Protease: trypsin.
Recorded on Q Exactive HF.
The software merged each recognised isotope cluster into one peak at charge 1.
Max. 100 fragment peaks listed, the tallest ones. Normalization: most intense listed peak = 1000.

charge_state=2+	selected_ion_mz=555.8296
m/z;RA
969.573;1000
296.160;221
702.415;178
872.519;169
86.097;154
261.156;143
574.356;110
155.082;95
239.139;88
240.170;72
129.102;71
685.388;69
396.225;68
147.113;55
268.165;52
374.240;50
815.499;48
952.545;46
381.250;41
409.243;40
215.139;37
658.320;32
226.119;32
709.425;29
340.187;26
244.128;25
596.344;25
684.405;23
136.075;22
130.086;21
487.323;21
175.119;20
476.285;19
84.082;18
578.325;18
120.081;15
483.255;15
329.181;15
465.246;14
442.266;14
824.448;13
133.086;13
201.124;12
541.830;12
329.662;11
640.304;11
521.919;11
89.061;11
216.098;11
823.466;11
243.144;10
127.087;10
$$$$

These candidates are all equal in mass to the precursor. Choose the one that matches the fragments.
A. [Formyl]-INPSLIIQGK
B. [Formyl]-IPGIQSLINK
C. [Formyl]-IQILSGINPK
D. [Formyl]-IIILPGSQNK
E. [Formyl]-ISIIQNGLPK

The answer is [Formyl]-IPGIQSLINK, option B. b and y ions matched: 2 for A, 12 for B, 2 for C, 3 for D and 2 for E.

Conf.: 0.85
Matched peaks: 84.082 (immonium K-NH3), 86.097 (immonium L/I), 127.087 (PG-CO internal), 129.102 (y1-H2O), 130.086 (y1-NH3), 147.113 (y1), 155.082 (PG internal), 201.124 (SL internal), 216.098 (QS internal), 239.139 (b2), 243.144 (y2-H2O), 244.128 (y2-NH3), 261.156 (y2), 268.165 (a3), 296.160 (b3), 329.181 (IQS internal), 374.240 (y3), 381.250 (a4), 396.225 (PGIQ internal), 409.243 (b4), 442.266 (IQSL internal), 476.285 (y9-H2O++), 483.255 (PGIQS internal), 487.323 (y4), 574.356 (y5), 596.344 (PGIQSL internal), 684.405 (y6-H2O), 685.388 (y6-NH3), 702.415 (y6), 815.499 (y7), 872.519 (y8), 952.545 (y9-NH3), 969.573 (y9)